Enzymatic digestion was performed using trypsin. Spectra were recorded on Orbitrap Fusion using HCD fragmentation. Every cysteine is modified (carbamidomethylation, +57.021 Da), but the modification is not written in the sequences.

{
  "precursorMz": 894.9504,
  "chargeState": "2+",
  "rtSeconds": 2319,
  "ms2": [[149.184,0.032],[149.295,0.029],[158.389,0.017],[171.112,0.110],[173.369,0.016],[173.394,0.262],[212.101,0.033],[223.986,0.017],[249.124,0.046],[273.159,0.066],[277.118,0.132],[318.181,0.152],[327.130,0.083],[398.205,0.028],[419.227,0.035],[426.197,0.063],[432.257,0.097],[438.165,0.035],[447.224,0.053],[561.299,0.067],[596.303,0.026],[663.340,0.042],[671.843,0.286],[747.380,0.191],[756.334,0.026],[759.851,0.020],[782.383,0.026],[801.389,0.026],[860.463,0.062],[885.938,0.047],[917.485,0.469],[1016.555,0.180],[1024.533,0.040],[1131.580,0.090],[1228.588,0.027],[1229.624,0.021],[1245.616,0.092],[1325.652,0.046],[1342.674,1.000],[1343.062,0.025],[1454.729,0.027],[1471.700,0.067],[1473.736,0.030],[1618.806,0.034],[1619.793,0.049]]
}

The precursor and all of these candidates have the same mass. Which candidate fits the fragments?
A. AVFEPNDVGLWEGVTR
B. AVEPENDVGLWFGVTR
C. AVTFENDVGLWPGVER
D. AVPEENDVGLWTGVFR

A

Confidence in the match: confident
Marked peaks: {"y4": 432.26, "y5": 561.30, "y6": 747.38, "y7": 860.46, "y8": 917.49, "y9": 1016.56, "y10": 1131.58, "y11": 1245.62, "y12": 1342.67, "y12++": 671.84, "b2": 171.11, "b3": 318.18, "b4": 447.22, "b11": 1228.59, "y12-NH3": 1325.65, "y14-NH3++": 801.39, "a4": 419.23, "precursor-H2O++": 885.94, "int PN": 212.10, "int FE-CO": 249.12, "int FE": 277.12, "int PND": 327.13, "int PNDV": 426.20, "int PNDVGL": 596.30}